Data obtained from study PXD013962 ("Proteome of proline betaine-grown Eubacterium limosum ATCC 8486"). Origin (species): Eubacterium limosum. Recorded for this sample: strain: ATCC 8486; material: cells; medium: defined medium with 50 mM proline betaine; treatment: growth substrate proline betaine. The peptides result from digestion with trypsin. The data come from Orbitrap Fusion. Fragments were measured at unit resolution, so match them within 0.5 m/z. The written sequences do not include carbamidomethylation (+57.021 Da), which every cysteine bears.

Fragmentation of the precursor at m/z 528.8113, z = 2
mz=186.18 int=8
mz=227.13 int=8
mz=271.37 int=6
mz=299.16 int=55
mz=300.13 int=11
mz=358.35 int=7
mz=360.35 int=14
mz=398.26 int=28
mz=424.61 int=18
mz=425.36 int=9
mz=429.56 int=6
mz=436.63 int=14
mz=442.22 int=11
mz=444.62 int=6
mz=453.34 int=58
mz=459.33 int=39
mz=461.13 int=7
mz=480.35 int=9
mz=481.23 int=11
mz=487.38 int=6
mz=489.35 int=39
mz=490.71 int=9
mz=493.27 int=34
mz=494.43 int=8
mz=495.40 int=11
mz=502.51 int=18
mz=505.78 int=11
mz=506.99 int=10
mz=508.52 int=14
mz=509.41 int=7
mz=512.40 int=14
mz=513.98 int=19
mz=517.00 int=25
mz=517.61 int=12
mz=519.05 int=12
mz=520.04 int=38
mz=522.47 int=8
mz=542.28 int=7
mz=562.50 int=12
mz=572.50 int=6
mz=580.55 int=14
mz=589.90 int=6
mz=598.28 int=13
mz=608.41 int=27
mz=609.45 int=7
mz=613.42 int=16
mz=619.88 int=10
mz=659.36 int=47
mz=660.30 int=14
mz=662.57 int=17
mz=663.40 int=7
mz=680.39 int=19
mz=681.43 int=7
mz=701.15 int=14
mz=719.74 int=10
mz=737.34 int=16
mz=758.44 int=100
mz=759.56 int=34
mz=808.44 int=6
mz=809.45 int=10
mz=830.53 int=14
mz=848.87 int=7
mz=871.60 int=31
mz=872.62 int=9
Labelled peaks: 186.18: b2, 299.16: b3, 360.35: y3, 398.26: b4, 442.22: y4-NH3, 459.33: y4, 520.04: precursor-H2O 2+, 572.50: y5, 598.28: b6, 659.36: y6, 660.30: y6 13C, 680.39: b7-NH3, 681.43: b7-NH3 13C, 758.44: y7, 759.56: y7 13C, 871.60: y8, 872.62: y8 13C
Peptide call: NAIVSIVNAR
Match probability: 99%
Alternative assignments: none
Modified residues: none
Monoisotopic mass: 1055.6087 Da
Mass error: -0.7 ppm
Matched intensity: 43%
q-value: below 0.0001
Neutral mass: 1055.608 Da
Residues whose order the peaks leave open: N1-A2, N8-R10